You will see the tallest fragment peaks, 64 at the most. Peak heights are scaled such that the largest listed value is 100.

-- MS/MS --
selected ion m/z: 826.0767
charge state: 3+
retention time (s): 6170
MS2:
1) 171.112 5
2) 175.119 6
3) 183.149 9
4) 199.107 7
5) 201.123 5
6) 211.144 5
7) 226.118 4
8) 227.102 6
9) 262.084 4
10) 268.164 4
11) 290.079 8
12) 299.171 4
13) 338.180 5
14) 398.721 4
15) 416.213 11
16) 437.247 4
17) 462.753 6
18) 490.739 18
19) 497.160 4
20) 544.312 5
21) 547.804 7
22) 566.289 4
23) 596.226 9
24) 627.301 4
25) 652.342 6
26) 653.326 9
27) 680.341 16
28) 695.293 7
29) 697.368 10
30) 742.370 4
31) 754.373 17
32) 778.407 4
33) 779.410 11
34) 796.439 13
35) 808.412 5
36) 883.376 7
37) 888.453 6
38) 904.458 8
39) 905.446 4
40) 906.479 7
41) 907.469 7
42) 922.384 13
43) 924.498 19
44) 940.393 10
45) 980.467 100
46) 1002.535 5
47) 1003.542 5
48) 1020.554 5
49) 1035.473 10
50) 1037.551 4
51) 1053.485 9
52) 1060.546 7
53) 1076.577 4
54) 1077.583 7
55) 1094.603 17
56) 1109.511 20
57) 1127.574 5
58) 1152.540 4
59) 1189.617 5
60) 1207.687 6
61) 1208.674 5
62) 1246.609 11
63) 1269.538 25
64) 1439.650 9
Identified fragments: {"internal LG": 171.112, "y1": 175.119, "internal EP-CO": 199.107, "b2": 226.118, "internal EP": 227.102, "internal C(cam)E-CO": 262.084, "internal C(cam)E": 290.079, "internal QLG": 299.171, "y2": 338.180, "y3": 437.247, "y8++": 490.739, "y4": 566.289, "y5": 653.326, "b6-NH3": 680.341, "b6": 697.368, "y6": 754.373, "b7-NH3": 779.410, "b7": 796.439, "b8-H2O": 906.479, "b8-NH3": 907.469, "b8": 924.498, "y8": 980.467, "b9-NH3": 1020.554, "b10-H2O": 1076.577, "b10-NH3": 1077.583, "b10": 1094.603, "y9": 1109.511, "b11": 1207.687, "y10": 1269.538, "y12": 1439.650}
Sequences that fit: {"QPFPNIVQLGLC(cam)EPETSEVYR": 0.99}
Mods: carbamidomethylation on C12; Molecular formula: C110H170N28O35S; Precursor error: -0.9 ppm; Share of listed intensity explained: 63%; Protein: Apoptotic protease-activating factor 1 (Apaf1, O88879); Species: Mus musculus; Measured neutral mass: 2475.208 Da; Stretches of unproven order: Q1-P2, F3-I6, P14-E15

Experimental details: Source species: Mus musculus. Conditions of this sample: strain: C57BL/6; material: jejunum enterocytes. Protease: trypsin. Spectra were acquired by HCD fragmentation.